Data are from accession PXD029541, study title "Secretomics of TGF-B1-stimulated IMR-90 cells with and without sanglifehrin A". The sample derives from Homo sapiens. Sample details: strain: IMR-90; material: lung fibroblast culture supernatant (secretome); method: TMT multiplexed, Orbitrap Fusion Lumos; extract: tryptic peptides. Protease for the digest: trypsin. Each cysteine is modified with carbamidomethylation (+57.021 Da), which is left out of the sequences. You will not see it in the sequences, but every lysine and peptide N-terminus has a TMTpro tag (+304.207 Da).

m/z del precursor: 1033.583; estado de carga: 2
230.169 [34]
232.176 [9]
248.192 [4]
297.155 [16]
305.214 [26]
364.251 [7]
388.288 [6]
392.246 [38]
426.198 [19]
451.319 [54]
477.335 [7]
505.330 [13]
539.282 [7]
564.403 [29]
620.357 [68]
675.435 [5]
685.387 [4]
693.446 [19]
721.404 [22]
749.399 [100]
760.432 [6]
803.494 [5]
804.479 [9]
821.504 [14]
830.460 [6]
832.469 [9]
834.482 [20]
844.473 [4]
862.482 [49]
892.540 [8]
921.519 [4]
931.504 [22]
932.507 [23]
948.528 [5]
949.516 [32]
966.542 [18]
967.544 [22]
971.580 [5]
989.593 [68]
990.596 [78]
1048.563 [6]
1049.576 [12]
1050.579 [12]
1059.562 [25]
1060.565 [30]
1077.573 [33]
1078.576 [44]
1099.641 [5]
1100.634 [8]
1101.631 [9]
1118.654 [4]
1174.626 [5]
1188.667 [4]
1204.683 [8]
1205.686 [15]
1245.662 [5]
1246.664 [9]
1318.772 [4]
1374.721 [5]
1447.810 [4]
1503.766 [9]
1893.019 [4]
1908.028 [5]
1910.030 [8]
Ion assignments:
y1: 451.319
y2: 564.403
y3: 693.446
y4: 821.504
y5: 892.540
y6: 989.593
y8: 1204.683
b1: 392.246
b2: 505.330
b3: 620.357
b4: 749.399
b5: 862.482
b6: 949.516
b7: 1077.573
b8: 1174.626
b9: 1245.662
y3-H2O: 675.435
y4-H2O: 803.494
y4-NH3: 804.479
y6-H2O: 971.580
y7-H2O: 1099.641
y7-NH3: 1100.634
b5-H2O: 844.473
b6-H2O: 931.504
b7-H2O: 1059.562
a1: 364.251
a2: 477.335
a4: 721.404
a5: 834.482
a6: 921.519
a7: 1049.576
int. QPA: 297.155
int. PAQE: 426.198
int. PAQEL: 539.282
whole tag: 305.214
b6-H2O isotope: 932.507
y6 isotope: 990.596
a7 isotope: 1050.579
b7-H2O isotope: 1060.565
y7-NH3 isotope: 1101.631
Peptide call: SLDEISQPAQELK (prob. 99%)
Molecular formula: C78[13C]14H154N18[15N]4O30; Calculated monoisotopic mass: 2065.1552 Da; Explained intensity: 79%; Backbone bonds with an ion: 12 of 12; Species: Homo sapiens